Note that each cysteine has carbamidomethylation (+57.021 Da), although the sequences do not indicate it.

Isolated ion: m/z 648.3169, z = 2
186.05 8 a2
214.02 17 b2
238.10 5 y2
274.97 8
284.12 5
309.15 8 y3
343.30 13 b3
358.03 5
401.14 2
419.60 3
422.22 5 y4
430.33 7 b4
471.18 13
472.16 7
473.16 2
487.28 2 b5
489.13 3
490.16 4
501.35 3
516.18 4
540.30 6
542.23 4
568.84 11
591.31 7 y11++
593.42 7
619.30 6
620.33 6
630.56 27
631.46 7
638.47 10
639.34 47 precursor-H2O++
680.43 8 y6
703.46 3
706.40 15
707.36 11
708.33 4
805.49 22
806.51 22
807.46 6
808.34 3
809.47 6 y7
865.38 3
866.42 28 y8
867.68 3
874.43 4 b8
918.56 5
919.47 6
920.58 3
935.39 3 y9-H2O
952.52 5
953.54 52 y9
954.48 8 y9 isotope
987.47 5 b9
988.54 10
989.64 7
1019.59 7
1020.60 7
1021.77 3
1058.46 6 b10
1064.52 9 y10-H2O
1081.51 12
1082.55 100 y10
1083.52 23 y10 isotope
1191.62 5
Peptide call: NVESGEEELASK[Label:2H(4)] (confidence 0.99)
Mods: a SILAC label on K12; Precursor mass error: +0.2 ppm; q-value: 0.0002; Source protein: Serine/threonine-protein phosphatase PGAM5, mitochondrial (PGAM5, Q96HS1); Neutral mass: 1294.619 Da

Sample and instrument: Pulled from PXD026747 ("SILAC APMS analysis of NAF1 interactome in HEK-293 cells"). Sample: Homo sapiens. Affinity purification of GFP-tagged H/ACA RNP proteins (NAF1, NHP2, GAR1) from inducible HEK293 cells with SILAC labelling against control cells without the tagged protein. The aim is to map the interactome and the assembly intermediates of box H/ACA RNPs. Sample details: strain: Flp-In T-REx 293; material: cells; time: 3 h induction. Digestion was done with trypsin. Instrument used: LTQ Orbitrap Elite. Fragments were measured at unit resolution, so match them within 0.5 m/z.